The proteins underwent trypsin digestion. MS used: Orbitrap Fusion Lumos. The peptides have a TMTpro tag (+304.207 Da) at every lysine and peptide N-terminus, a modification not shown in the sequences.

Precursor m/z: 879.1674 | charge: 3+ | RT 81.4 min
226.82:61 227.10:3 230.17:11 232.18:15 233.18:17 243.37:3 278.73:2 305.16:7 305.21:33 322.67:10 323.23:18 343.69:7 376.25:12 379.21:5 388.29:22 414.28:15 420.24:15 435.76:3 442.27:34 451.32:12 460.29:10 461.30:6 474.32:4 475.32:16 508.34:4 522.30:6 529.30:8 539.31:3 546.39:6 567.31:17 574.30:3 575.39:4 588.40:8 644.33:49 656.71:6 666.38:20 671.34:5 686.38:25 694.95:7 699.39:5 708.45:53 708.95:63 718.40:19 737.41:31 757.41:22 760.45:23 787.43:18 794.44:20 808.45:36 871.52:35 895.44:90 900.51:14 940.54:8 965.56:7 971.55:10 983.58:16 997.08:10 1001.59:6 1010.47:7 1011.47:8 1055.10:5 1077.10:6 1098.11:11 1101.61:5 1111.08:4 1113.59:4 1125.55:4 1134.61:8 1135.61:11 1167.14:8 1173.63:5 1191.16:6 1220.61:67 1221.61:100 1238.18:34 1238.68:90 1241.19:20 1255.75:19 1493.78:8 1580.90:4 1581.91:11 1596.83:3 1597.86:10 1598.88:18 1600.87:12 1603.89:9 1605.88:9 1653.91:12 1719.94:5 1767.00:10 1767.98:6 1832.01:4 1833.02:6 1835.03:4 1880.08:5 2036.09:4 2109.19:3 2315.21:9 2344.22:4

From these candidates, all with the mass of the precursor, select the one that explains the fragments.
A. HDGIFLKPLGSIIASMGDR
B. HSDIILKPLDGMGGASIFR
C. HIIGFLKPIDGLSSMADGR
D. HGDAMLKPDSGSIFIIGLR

The answer is B. Matching the b and y ions to the spectrum gives 1 for A, 13 for B, 1 for C and 2 for D.

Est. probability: 0.99
Peak annotations:
ion	m/z
y2-NH3	305.16
intact tag	305.21
b3^2	322.67
b4^2	379.21
a1	414.28
b5^2	435.76
b1	442.27
y4	522.30
b2	529.30
b3	644.33
b7^2	708.45
b7^2 iso1	708.95
b4	757.41
y9	895.44
b6-H2O	965.56
b6	983.58
y10	1010.47
y10 iso1	1011.47
y12	1220.61
y12 iso1	1221.61